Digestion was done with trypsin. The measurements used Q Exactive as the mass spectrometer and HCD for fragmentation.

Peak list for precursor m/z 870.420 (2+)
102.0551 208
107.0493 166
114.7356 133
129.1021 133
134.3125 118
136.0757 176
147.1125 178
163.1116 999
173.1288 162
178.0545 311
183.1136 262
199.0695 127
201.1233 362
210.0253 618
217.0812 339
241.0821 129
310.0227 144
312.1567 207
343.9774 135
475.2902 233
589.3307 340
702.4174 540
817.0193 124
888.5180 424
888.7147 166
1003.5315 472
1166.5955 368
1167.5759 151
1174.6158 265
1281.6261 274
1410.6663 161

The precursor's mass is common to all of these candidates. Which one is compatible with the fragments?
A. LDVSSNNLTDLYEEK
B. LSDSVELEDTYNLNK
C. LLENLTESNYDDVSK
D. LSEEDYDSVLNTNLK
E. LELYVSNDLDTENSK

D.

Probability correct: 99%
Peak annotations:
- 147.1125: y1
- 475.2902: y4
- 589.3307: y5
- 702.4174: y6
- 888.5180: y8
- 1003.5315: y9
- 1166.5955: y10
- 1281.6261: y11
- 1410.6663: y12
- 201.1233: b2
- 129.1021: y1-H2O
- 183.1136: b2-H2O
- 312.1567: b3-H2O
- 173.1288: a2
- 199.0695: internal SE-H2O
- 217.0812: internal SE
- 102.0551: E immonium
- 136.0757: Y immonium